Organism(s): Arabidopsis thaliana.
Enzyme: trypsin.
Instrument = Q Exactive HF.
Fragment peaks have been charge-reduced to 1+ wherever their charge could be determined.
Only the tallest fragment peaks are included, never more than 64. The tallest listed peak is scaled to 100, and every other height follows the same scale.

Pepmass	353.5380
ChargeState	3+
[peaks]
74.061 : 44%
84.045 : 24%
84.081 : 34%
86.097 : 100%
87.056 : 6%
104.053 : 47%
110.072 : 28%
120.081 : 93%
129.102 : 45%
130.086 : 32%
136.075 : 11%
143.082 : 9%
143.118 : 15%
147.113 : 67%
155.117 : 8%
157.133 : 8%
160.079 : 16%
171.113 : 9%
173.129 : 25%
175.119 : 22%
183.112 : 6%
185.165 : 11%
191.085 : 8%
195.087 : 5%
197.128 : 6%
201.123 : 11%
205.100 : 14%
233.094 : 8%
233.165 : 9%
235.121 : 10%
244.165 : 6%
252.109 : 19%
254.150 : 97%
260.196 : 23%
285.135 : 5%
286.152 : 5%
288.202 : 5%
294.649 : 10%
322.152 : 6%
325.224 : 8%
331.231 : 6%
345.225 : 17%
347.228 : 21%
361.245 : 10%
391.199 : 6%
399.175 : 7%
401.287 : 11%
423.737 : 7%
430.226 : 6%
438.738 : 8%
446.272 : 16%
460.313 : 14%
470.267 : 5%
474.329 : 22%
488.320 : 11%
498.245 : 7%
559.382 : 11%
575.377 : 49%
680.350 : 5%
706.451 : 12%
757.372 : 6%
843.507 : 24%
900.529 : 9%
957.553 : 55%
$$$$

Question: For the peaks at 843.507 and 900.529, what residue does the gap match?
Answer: They sit 57.022 apart, and that matches glycine (G) (residue mass 57.021).

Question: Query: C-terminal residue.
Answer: That is lysine (K).

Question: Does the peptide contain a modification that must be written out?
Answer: Negative.

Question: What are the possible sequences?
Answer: TGGHFVISIK (very strong)

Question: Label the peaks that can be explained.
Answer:
m/z 147.11: y1
m/z 74.06: y1(2+)
m/z 260.20: y2
m/z 347.23: y3
m/z 460.31: y4
m/z 559.38: y5
m/z 706.45: y6
m/z 843.51: y7
m/z 900.53: y8
m/z 957.55: y9
m/z 129.10: y1-H2O
m/z 130.09: y1-NH3
m/z 391.20: b8-H2O(2+)
m/z 173.13: int. IS-CO
m/z 183.11: int. IS-H2O
m/z 195.09: int. GH
m/z 201.12: int. IS
m/z 252.11: int. GGH
m/z 285.14: int. HF
m/z 399.18: int. GGHF
m/z 84.08: immonium K-NH3
m/z 86.10: immonium L/I
m/z 110.07: immonium H
m/z 120.08: immonium F

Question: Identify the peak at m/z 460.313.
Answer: The ion observed at m/z 460.313 is y4. It represents the last 4 residues (ISIK), charge 1+.